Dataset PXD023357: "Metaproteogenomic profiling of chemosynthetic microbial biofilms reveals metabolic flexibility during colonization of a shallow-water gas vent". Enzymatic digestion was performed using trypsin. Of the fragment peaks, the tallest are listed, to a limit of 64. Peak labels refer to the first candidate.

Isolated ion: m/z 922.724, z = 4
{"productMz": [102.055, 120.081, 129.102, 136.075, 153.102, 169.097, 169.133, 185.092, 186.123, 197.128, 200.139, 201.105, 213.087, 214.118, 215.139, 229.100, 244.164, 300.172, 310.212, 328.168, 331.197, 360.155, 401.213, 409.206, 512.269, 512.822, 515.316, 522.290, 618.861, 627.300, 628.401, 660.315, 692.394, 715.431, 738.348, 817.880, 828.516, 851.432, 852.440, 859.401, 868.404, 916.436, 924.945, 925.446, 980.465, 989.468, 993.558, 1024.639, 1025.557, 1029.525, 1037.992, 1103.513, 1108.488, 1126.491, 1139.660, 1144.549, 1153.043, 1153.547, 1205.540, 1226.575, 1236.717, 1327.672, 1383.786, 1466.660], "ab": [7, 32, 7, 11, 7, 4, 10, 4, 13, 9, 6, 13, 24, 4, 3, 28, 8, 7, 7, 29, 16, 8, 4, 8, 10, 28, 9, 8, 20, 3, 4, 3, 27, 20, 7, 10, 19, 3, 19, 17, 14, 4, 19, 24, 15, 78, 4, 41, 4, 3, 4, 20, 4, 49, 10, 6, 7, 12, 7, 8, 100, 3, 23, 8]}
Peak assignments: y2 +PK = 244.164, y5 +AVT = 515.316, y6 +I = 628.401, y7 +S = 715.431, y8 +I = 828.516, y10 +PV = 1024.639, y10(2+) = 512.822, y11 +D = 1139.660, y12 +P = 1236.717, y12(2+) = 618.861, y13 +F = 1383.786, y13(2+) = 692.394, b2 +NV = 214.118, b7 = 738.348, b8 +L = 851.432, b10 +C[Carbamidomethyl]D = 1126.491, b13 +PDK = 1466.660, b15(2+) +PA = 817.880, b16(2+) +T = 868.404, b17(2+) +L = 924.945, b18(2+) +E = 989.468, b19(2+) +P = 1037.992, b20(2+) +M = 1103.513, b21(2+) +V = 1153.043, b22(2+) +F = 1226.575, y1-18 = 129.102, b10-18 = 1108.488, b11-18 = 1205.540, b16-18(2+) = 859.401, b17-17(2+) = 916.436, b18-18(2+) = 980.465, a2 = 186.123, internal PA = 169.097, internal PV-28 = 169.133, internal DP-28 = 185.092, internal PV = 197.128, internal PM-28 = 201.105, internal DP = 213.087, internal TL = 215.139, internal PM = 229.100, internal PVI = 310.212, internal PMV = 328.168, internal FPD = 360.155, internal PDPV = 409.206, internal PATLE = 512.269, internal PDPVI = 522.290, E immonium = 102.055, F immonium = 120.081, b17(2+) M+1 = 925.446, b21(2+) M+1 = 1153.547
Call: NVQTGHTLC[Carbamidomethyl]DPDKPATLEPMVFPDPVISIAVTPK
Conf.: 99%
Modified residues: carbamidomethylation on C9 | Calculated monoisotopic mass: 3686.8688 Da | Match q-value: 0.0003 | Order not shown by the fragments: N1-V2, Q3-T7, C9-D10, P11-K13, P14-A15, P25-V26, A30-T32, P33-K34